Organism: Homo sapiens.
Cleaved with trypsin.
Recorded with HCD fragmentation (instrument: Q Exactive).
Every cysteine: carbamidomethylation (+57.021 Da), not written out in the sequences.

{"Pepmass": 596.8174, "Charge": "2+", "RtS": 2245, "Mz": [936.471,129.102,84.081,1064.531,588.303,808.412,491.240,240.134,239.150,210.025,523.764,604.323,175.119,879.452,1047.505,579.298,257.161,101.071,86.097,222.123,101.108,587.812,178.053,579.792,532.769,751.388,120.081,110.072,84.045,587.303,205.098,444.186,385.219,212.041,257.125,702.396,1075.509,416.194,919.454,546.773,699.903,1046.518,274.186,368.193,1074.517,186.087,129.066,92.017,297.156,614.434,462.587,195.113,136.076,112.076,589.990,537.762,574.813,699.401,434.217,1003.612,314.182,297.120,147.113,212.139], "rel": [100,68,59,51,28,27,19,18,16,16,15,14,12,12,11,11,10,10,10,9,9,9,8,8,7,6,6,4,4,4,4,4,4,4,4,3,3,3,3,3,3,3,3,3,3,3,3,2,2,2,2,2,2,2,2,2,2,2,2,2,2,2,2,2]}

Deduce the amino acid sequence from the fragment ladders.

The precursor has m/z 596.8174 and charge 2+, which gives a neutral mass of 1191.620 Da.

y-ion series, C-terminus onward, starting at 19.018 (water plus a proton):
y1 175.119: +156.101 = R
y2 274.186: +99.067 = V
y3 434.217: +160.031 = C(+57.02)
y4 491.240: +57.023 = G
y5 604.323: +113.083 = L/I
y6 751.388: +147.065 = F
y7 808.412: +57.024 = G
y8 879.452: +71.040 = A
y9 936.471: +57.019 = G
y10 1064.531: +128.060 = Q
Step from the last y ion to MH+: 128.10 = K

b series, N-terminal end first, starting from the mass of a proton (1.007):
b2 257.161: +256.154 = possibly K + Q
b3 314.182: +57.021 = G
b4 385.219: +71.037 = A
b? 702.396: +317.177 = residues left unassigned

Peptide: KQGAGFLGCVR | calculated mass: 1191.618 Da. The masses do not tell L from I, so that choice is not read from the ladders.

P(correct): 99%
Ion assignments: 84.045 is imm Q-NH3, 84.081 is imm K-NH3, 86.097 is imm L/I, 101.071 is imm Q, 101.108 is a1, 120.081 is imm F, 129.066 is internal GA, 175.119 is y1, 186.087 is internal QG, 205.098 is internal GF, 239.150 is b2-H2O, 240.134 is b2-NH3, 257.125 is internal QGA, 257.161 is b2, 274.186 is y2, 297.156 is b3-NH3, 314.182 is b3, 368.193 is b4-NH3, 385.219 is b4, 434.217 is y3, 491.240 is y4, 532.769 is y10^2+, 587.812 is precursor-H2O^2+, 588.303 is precursor-NH3^2+, 604.323 is y5, 702.396 is b7, 751.388 is y6, 808.412 is y7, 879.452 is y8, 936.471 is y9, 1047.505 is y10-NH3, 1064.531 is y10